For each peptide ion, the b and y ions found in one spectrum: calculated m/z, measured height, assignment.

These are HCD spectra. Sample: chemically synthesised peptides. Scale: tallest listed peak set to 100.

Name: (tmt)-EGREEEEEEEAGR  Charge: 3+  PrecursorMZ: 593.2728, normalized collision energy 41
175.1190	80	y(1)
232.1404	26	y(2)
286.6713	30	b(3)++
303.1775	100	y(3)
351.1926	13	b(4)++
359.2128	22	b(1)
415.7139	27	b(5)++
416.2343	18	b(2)
432.2201	52	y(4)
480.2352	26	b(6)++
544.7565	33	b(7)++
561.2627	48	y(5)
572.3354	2	b(3)
609.2778	52	b(8)++
673.7991	64	b(9)++
681.7921	2	y(11)++
690.3053	42	y(6)
710.3028	32	y(12)++
738.3204	58	b(10)++
773.8390	12	b(11)++
802.3497	28	b(12)++
819.3479	33	y(7)
948.3905	23	y(8)
959.4631	2	b(6)
1077.4331	11	y(9)
1088.5057	2	b(7)
1206.4757	11	y(10)
1217.5483	3	b(8)
1346.5909	3	b(9)

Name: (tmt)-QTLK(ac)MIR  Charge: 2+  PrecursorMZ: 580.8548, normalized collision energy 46
175.1190	100	y(1)
288.2030	19	y(2)
358.2288	29	b(1)
419.2435	7	y(3)
459.2765	35	b(2)
572.3605	32	b(3)
702.4331	5	y(5)
742.4661	31	b(4)
803.4808	8	y(6)
873.5065	5	b(5)

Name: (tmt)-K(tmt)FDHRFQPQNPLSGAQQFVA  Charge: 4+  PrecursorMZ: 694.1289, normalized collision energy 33
189.1234	11	y(2)
425.2654	16	b(3)++
464.2504	3	y(4)
548.3121	7	b(9)+++
586.3264	100	b(10)+++
618.6774	27	b(11)+++
645.3796	4	b(6)++
656.3721	44	b(12)+++
685.3827	37	b(13)+++
704.3899	61	b(14)+++
709.4089	12	b(7)++
728.0689	43	b(15)+++
770.7551	35	b(16)+++
813.4413	22	b(17)+++
821.9645	7	b(9)++
849.5234	11	b(3)
878.9860	33	b(10)++
984.0544	10	b(12)++
1056.0812	6	b(14)++
1091.5997	16	b(15)++
1155.6290	11	b(16)++

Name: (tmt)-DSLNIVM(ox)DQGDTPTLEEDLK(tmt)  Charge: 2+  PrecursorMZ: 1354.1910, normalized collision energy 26
345.1971	44	b(1)
376.2757	44	y(1)
432.2292	6	b(2)
489.3598	100	y(2)
545.3132	22	b(3)
604.3867	23	y(3)
659.3562	18	b(4)
733.4293	23	y(4)
772.4402	44	b(5)
862.4719	18	y(5)
871.5087	46	b(6)
975.5560	8	y(6)
1018.5441	12	b(7)
1133.5710	50	b(8)
1173.6565	42	y(8)
1261.6295	16	b(9)
1274.7041	64	y(9)
1433.6780	44	b(11)
1446.7526	12	y(11)
1534.7257	9	b(12)
1574.8112	17	y(12)

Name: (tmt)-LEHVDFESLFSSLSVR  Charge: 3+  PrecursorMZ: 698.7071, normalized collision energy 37
175.1190	10	y(1)
274.1874	2	y(2)
305.1815	32	b(3)++
343.2543	4	b(1)
354.7157	8	b(4)++
361.2194	4	y(3)
412.2292	100	b(5)++
472.2969	31	b(2)
474.3035	5	y(4)
485.7634	14	b(6)++
550.2847	19	b(7)++
561.3355	10	y(5)
593.8007	16	b(8)++
609.3558	41	b(3)
636.3351	1	y(11)++
648.3675	31	y(6)
708.4242	10	b(4)
795.4359	41	y(7)
823.4511	15	b(5)
908.5200	13	y(8)
970.5195	3	b(6)
995.5520	25	y(9)
1099.5621	2	b(7)
1124.5946	9	y(10)
1186.5941	2	b(8)
1271.6631	7	y(11)
1386.6899	8	y(12)

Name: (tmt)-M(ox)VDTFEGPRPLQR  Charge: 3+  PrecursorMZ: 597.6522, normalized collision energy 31
175.1190	30	y(1)
377.2056	2	b(1)
383.7378	2	y(6)++
412.2485	100	y(7)++
513.3143	14	y(4)
550.3040	7	y(9)++
591.3010	11	b(3)
600.8278	48	y(10)++
639.8211	2	b(9)++
658.3413	2	y(11)++
692.3486	9	b(4)
707.8755	9	y(12)++
744.8895	2	b(11)++
808.9188	9	b(12)++
839.4171	5	b(5)
968.4597	11	b(6)